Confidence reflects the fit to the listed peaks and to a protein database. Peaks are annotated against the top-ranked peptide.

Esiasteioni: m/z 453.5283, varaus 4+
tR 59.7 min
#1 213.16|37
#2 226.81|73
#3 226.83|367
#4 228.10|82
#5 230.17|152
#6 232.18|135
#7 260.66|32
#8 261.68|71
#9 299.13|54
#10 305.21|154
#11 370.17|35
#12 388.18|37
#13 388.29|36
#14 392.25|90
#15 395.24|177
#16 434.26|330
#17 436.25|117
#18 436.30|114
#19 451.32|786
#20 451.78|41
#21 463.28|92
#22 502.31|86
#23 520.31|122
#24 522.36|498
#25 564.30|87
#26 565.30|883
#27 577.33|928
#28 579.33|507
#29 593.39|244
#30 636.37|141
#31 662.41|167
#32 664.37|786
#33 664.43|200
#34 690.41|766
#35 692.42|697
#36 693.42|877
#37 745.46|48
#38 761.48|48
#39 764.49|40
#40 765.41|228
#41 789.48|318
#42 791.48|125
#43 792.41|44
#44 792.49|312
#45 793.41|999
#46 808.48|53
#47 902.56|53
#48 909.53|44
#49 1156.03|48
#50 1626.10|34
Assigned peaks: 261.68 y2^2; 305.21 tag ion; 392.25 b1; 451.32 y1; 463.28 b2; 520.31 b3; 522.36 y2; 577.33 b4; 593.39 y3; 662.41 a5; 664.43 y4; 690.41 b5; 761.48 a6; 789.48 b6; 808.48 y6; 902.56 b7; 909.53 y7
Candidate: (+304.21)-SAGGIVLTGSAAAK(+304.21) (confidence 0.99)
Elemental formula: C67[13C]14H141N17[15N]4O24
Bond coverage: 12 of 13
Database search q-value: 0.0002

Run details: Digest: trypsin. Note that the instrument was Orbitrap Fusion Lumos.